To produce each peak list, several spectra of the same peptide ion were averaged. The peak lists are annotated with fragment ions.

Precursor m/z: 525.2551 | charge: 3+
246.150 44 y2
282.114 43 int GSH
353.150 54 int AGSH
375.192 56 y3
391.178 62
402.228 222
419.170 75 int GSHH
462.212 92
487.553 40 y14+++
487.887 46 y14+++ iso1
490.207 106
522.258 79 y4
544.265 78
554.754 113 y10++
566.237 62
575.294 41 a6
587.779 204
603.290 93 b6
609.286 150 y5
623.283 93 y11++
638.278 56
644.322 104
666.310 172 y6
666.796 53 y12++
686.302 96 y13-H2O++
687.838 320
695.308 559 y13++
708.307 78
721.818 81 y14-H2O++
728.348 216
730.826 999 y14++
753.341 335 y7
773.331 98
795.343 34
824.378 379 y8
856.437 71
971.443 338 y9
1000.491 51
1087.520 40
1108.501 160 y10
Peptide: IAGSHHFASGSFEAR
Confidence: very strong, 99%
Could also be: -
Modified residues: none
Theoretical neutral mass: 1572.7433 Da
Explained intensity: 68%
Cleavages seen: 13 of 14
Order not fixed by the main ion series: A14-R15

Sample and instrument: Species of origin: Zea mays. These are CID spectra.